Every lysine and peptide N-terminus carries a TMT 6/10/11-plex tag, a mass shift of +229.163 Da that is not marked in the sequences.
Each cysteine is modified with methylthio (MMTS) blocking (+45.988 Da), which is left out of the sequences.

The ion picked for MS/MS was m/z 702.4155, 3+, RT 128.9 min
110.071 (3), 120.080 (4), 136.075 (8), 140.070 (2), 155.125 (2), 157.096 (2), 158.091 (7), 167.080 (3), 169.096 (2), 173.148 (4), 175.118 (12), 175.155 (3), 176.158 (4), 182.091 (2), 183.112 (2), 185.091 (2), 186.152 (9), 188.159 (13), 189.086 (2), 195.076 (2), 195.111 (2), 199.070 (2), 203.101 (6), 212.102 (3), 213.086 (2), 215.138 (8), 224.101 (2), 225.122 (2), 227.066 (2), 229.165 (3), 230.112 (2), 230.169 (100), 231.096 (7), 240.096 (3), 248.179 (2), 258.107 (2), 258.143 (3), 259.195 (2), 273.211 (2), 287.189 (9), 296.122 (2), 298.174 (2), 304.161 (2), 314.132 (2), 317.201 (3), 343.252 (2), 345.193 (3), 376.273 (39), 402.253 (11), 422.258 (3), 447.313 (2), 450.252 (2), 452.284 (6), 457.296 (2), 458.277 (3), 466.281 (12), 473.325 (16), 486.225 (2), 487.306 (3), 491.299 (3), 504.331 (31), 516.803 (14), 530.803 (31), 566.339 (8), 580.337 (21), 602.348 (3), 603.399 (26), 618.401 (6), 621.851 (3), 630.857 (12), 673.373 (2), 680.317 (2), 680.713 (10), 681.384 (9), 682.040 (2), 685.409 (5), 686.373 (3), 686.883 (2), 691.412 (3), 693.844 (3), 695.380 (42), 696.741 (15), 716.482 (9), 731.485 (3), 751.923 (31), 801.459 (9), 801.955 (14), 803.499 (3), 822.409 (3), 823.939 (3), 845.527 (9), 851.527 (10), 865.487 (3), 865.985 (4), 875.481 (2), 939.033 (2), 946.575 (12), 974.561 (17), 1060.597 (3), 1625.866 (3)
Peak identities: {"y1 +K": 376.273, "y2 +Q": 504.331, "y3 +V": 603.399, "y4 +L": 716.482, "y5 +E": 845.527, "y6 +T": 946.575, "b1 +S": 317.201, "b3 +KE": 803.499, "b3^2+": 402.253, "b4^2+ +Q": 466.281, "b5 +E": 1060.597, "b5^2+": 530.803, "b6^2+ +V": 580.337, "b7^2+ +T": 630.857, "b8^2+ +E": 695.380, "b9^2+ +L": 751.923, "b10^2+ +V": 801.459, "b11^2+ +Q": 865.487, "y2-NH3": 487.306, "b7-H2O^2+": 621.851, "b8-H2O^2+": 686.373, "p-NH3^3+": 696.741, "internal-TE-CO": 203.101, "internal-TE-H2O": 213.086, "internal-EQ-CO": 230.112, "internal-TE": 231.096, "internal-EQ-H2O": 240.096, "internal-EQ": 258.107, "intact tag": 230.169, "b10^2+ isotope": 801.955, "b11^2+ isotope": 865.985}
Call: SKEQEVTELVQK (secure, 99%)
Mods: only the fixed ones
Elemental formula: C84[13C]12H164N19[15N]3O29
Theoretical neutral mass: 2104.2348 Da
Precursor error: -4.8 ppm
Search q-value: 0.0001
Protein: Ankycorbin (Rai14, Q5U312)
Protein positions: 842-853
Taxon: Rattus norvegicus
Residues whose order the peaks leave open: K2-E3

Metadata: Species in the dataset: Mus musculus and Rattus norvegicus. Enzymatic digestion was performed using trypsin. Measured on Q Exactive HF.